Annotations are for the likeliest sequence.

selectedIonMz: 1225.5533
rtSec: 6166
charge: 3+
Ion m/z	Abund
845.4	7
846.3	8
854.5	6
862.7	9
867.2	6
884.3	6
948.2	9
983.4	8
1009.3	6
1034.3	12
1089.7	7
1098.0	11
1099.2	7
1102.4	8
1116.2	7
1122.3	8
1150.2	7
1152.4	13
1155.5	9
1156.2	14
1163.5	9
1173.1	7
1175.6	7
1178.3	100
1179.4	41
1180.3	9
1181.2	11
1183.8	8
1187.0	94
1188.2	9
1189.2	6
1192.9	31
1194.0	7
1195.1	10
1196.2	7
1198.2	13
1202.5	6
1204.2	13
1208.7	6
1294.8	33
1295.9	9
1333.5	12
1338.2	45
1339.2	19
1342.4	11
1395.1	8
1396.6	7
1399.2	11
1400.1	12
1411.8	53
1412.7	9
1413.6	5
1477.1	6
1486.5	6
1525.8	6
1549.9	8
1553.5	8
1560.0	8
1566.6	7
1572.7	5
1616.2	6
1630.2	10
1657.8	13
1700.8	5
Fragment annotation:
y7: 845.4
y17 2+: 1034.3
y18 2+: 1098.0
y19 2+: 1155.5
y21 2+: 1294.8
y22 2+: 1338.2
y23 2+: 1411.8
b21 2+: 1178.3
b24 2+: 1342.4
b29 2+: 1630.2
y10-NH3: 1175.6
y16 2+ or b10-NH3: 983.4
b24-NH3 2+ or b24-H2O 2+: 1333.5
precursor-H3PO4 3+: 1192.9
Peptide matches:
* AGAEGS(+79.97)SNVFSMFDQTQIQEFKEAFTVIDQNR: 40%
* AGAEGSS(+79.97)NVFSMFDQTQIQEFKEAFTVIDQNR: 40%
Observed mass: 3673.638 Da

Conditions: Enzymatic digestion was performed using trypsin. Fragmentation type: CID. Fragment tolerance: 0.5 m/z.